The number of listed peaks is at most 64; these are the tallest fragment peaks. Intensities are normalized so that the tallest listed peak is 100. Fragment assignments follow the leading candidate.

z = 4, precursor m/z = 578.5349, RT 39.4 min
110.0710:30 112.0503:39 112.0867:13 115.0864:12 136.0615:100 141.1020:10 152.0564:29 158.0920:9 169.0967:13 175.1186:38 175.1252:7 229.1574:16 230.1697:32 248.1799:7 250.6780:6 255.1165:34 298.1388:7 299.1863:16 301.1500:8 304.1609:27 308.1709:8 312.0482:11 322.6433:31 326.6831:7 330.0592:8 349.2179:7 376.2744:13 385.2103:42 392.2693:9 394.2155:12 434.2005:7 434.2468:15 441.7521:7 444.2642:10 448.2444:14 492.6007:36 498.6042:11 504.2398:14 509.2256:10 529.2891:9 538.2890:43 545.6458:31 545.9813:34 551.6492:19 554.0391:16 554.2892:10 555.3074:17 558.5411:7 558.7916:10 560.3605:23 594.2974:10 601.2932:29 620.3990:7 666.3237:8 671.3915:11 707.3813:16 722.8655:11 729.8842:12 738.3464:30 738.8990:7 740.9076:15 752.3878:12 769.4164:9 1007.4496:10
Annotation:
ion	m/z
y1 +R	175.1186
y2 +E	304.1609
y4 +AE	504.2398
y5 +P	601.2932
y5(2+)	301.1500
y6 +H	738.3464
y9 +PGD	1007.4496
y12(2+) +PAR	666.3237
y13(2+) +L	722.8655
b2(2+) +(+229.16)-AR	229.1574
b6(2+)	434.2005
y1-17	158.0920
b4-98(2+)	299.1863
b6-98	769.4164
b6-98(2+)	385.2103
b7-98(2+)	441.7521
precursor-98(4+)	554.0391
internal PAE	298.1388
internal PARPGD	594.2974
Imm-H	110.0710
Imm-R-17	112.0867
intact tag	230.1697
precursor-98(4+) 13C	554.2892
Candidate sequences:
#1 (+229.16)-ARAS(+79.97)GDLPARPGDHPAEER (secure, 99%)
Calculated mass: 2310.1069 Da | Mass error: +1.5 ppm

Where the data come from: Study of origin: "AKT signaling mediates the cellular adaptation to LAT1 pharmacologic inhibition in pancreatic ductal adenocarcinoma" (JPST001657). The analysed material came from Homo sapiens. The peptides come from proteins digested with trypsin. The measurements were made on Q Exactive.